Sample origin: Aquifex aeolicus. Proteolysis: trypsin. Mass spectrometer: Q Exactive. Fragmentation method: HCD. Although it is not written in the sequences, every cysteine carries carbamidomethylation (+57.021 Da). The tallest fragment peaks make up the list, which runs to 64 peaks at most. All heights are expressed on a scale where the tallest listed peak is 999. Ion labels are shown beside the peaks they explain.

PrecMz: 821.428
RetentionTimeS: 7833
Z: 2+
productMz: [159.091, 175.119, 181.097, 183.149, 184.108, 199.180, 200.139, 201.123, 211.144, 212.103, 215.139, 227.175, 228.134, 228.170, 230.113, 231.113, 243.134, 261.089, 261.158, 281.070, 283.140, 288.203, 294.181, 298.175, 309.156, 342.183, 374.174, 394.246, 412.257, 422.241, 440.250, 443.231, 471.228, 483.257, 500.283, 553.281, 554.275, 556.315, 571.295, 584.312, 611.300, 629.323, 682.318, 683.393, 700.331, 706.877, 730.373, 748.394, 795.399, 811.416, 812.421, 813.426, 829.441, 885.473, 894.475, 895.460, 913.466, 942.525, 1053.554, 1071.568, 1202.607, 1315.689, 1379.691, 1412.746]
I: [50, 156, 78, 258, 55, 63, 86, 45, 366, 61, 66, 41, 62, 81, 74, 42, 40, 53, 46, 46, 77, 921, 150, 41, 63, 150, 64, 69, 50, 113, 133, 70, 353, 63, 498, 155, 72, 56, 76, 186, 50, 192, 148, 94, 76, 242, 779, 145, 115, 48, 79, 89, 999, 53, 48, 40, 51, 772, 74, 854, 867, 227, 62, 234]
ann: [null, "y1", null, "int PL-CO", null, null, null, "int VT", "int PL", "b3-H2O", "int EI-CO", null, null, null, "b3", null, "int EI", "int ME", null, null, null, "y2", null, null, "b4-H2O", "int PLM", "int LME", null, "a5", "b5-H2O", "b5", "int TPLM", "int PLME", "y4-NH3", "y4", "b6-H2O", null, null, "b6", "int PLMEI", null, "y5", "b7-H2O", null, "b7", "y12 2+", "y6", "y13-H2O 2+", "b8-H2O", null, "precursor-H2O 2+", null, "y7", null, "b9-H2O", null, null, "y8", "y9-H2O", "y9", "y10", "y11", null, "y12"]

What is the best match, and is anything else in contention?
AGTPLMEIVTEPDIR (very strong, 99%)

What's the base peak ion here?
Peak at m/z 829.441, assigned y7: the last 7 residues (VTEPDIR), charge 1+.